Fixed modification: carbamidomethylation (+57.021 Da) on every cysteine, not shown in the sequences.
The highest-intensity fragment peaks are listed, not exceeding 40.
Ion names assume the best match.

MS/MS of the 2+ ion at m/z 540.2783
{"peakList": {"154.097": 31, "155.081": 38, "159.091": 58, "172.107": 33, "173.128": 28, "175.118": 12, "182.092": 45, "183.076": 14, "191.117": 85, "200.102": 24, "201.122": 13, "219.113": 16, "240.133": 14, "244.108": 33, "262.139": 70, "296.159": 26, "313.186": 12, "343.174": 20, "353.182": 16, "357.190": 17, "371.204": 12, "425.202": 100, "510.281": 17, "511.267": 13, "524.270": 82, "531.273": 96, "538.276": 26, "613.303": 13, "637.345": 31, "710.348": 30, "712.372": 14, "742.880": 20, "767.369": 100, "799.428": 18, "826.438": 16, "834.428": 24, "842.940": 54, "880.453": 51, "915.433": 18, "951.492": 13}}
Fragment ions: 262.139 -> y2 +DK, 425.202 -> y3 +Y, 524.270 -> y4 +V, 710.348 -> y5 +W, 767.369 -> y6 +G, 880.453 -> y7 +L, 951.492 -> y8 +A, 200.102 -> b2 +QA, 313.186 -> b3 +L, 182.092 -> b2-H2O, 183.076 -> b2-NH3, 296.159 -> b3-NH3, 353.182 -> b4-NH3, 538.276 -> b5-H2O, 637.345 -> b6-H2O, 915.433 -> b8-H2O, 172.107 -> a2, 531.273 -> precursor-H2O 2+, 244.108 -> internal GW, 343.174 -> internal GWV, 357.190 -> internal LGW, 159.091 -> immonium W
Best hit: QALGWVYDK
Probability: 0.99
Bond coverage: 7 of 8
Precursor neutral mass: 1078.542 Da
Order not fixed by the main ion series: D8-K9

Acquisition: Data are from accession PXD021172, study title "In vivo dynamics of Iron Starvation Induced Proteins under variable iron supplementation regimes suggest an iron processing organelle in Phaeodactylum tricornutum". Sample origin: Phaeodactylum tricornutum. Sample details: material: cells. Digestion: trypsin. The instrument was Q Exactive Plus.